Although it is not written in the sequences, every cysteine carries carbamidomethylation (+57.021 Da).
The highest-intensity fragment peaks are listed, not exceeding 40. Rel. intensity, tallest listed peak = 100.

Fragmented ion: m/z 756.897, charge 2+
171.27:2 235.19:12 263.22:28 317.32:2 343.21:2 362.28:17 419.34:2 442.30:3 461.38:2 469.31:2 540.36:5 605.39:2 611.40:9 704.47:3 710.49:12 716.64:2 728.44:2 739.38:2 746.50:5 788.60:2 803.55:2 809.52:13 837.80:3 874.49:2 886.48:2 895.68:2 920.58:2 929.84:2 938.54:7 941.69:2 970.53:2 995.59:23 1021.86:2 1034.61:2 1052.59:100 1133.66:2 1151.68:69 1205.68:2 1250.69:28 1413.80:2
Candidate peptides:
1) VYVVGGEVVAAMYR, probability 99%
Modifications: none | Chemical formula: C69H109N17O19S | Calculated monoisotopic mass: 1511.7806 Da | Matched intensity: 88% | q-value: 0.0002 | Precursor neutral mass: 1511.779 Da | Order taken from the database: V1-Y2, M12-R14
Matched peaks: 1052.59 (y10), 1151.68 (y11), 1250.69 (y12), 263.22 (b2), 995.59 (y9), 362.28 (b3), 809.52 (y7), 710.49 (y6), 235.19 (a2), 611.40 (y5), 938.54 (y8), 540.36 (y4), 704.47 (b7), 469.31 (y3), 461.38 (b4), 1034.61 (y10-18), 1133.66 (y11-18), 803.55 (b8), 920.58 (y8-18)

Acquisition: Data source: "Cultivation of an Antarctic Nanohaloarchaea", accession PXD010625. Protease for the digest: trypsin. MS used: Orbitrap Fusion Lumos. Expect fragment mass errors of up to 0.5 m/z.